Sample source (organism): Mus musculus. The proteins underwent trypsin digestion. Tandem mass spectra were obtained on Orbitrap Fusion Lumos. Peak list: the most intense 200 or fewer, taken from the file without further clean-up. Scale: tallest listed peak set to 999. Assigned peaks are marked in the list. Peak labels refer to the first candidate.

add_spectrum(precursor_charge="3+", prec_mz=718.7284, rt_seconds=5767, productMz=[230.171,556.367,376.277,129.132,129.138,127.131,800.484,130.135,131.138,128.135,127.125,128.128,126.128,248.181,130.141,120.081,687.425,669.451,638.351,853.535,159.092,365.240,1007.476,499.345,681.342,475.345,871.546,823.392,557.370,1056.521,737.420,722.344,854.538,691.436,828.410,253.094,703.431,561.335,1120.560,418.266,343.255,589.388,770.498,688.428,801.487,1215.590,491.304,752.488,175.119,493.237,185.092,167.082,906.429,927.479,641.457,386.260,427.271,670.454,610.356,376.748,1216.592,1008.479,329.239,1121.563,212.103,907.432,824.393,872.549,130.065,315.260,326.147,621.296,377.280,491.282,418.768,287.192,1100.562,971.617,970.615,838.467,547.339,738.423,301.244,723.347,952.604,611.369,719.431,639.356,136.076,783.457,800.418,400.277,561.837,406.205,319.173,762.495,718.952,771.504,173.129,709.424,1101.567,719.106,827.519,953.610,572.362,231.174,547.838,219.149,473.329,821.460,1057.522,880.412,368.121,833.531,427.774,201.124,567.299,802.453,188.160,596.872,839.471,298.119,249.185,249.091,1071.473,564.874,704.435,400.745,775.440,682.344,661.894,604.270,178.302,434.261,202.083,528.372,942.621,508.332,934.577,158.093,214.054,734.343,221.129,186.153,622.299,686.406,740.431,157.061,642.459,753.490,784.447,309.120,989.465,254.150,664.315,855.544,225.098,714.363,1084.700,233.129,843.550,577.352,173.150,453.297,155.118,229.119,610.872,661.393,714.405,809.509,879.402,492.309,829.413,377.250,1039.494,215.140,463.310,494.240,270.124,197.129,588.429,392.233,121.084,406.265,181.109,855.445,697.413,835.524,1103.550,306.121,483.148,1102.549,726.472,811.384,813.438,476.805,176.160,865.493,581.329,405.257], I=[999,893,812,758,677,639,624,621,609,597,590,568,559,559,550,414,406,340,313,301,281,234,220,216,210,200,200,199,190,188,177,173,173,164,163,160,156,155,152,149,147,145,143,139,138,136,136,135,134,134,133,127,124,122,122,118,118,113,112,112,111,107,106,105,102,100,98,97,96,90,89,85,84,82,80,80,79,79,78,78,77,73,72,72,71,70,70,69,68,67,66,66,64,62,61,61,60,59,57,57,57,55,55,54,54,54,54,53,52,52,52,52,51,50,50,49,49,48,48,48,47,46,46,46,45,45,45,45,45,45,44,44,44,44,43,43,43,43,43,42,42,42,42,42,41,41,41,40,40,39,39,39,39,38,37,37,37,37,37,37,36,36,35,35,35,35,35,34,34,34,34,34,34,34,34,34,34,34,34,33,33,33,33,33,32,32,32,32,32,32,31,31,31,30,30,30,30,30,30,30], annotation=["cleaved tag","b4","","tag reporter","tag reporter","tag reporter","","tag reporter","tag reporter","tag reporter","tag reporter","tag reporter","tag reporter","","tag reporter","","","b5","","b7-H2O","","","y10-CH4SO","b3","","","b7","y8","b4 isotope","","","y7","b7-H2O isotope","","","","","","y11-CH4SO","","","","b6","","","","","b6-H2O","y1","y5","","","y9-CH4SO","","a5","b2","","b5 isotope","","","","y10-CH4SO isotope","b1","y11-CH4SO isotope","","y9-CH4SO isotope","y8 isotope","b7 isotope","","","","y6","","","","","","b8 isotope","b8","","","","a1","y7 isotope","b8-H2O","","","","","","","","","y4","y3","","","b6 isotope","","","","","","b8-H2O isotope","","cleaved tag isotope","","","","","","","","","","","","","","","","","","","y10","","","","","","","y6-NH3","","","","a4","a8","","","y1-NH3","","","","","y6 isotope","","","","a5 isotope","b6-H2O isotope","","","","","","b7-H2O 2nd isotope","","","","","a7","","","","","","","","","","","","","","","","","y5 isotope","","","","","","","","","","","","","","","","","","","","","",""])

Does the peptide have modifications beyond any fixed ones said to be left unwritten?
Yes, modified as follows: a TMT 6/10/11-plex tag on the N-terminus and oxidation on M11.

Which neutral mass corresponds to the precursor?
2153.163 Da, calculated as (m/z − 1.00728) × 3.

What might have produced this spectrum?
1. (tmt)-VGLGITTVLTM(ox)TTQSSGSR	very high, 99%
Probable second peptide in the scan: (tmt)-NSSYFVEWIPNNVK(tmt) (3+, m/z 719.06): y1 376.28, y2 475.35, y3 589.39, b4 681.34, y4 703.43, y5 800.48, b5 828.41, b6 927.48, b7 1056.52